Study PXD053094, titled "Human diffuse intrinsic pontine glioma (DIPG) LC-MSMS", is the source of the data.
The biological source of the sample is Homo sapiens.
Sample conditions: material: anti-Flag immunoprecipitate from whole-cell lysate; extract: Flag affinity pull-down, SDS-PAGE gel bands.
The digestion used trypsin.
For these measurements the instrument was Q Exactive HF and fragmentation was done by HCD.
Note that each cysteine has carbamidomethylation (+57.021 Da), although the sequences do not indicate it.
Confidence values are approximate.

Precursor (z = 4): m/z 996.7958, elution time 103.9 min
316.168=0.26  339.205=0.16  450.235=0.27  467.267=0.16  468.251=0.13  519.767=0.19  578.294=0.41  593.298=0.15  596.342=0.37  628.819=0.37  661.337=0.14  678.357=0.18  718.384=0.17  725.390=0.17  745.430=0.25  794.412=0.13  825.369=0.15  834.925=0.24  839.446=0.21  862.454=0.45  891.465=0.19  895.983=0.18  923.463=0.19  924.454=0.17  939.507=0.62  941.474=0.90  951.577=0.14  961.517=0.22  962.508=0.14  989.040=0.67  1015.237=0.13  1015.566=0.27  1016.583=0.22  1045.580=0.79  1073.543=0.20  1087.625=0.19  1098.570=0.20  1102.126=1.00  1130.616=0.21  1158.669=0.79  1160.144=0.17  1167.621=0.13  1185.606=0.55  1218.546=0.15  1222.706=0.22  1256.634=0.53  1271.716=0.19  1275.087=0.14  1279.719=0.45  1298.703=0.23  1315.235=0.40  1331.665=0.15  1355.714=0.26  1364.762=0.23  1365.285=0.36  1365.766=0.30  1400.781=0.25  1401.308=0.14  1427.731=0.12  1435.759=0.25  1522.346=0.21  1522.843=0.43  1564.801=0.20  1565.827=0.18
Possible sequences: {"EPLQQPTFPFAVANQLLLVSLLEHLSHVHEPNPLR": 0.95}
Molecular formula: C184H287N49O50
Monoisotopic mass: 3983.1421 Da
Mass error: +3.0 ppm
Intensity explained: 70%
Bond coverage: 22 of 34
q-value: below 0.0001
From protein: Eukaryotic translation initiation factor 2-alpha kinase 1 (EIF2AK1, Q9BQI3)
Species: Homo sapiens
Residues whose order the peaks leave open: E1-Q4, Q5-T7, P9-F10, L25-S26, E30-R35
Matched peaks: 725.39 -> y6, 862.45 -> y7, 961.52 -> y8, 1098.57 -> y9, 1298.70 -> y11, 1435.76 -> y12, 718.38 -> y12^2+, 1564.80 -> y13, 839.45 -> y14^2+, 895.98 -> y15^2+, 939.51 -> y16^2+, 989.04 -> y17^2+, 1045.58 -> y18^2+, 1102.13 -> y19^2+, 1158.67 -> y20^2+, 1222.71 -> y21^2+, 1279.72 -> y22^2+, 1315.24 -> y23^2+, 1364.76 -> y24^2+, 1522.35 -> y27^2+, 1015.24 -> y27^3+, 468.25 -> b4, 794.41 -> b7, 941.47 -> b8, 1185.61 -> b10, 1256.63 -> b11, 1355.71 -> b12, 1167.62 -> y10-18, 450.24 -> b4-18, 578.29 -> b5-18, 923.46 -> b8-18, 924.45 -> b8-17, 316.17 -> int. PFA, 339.21 -> int. PLQ, 661.34 -> int. PTFPFA, 1015.57 -> y27^3+ 13C, 1522.84 -> y27^2+ 13C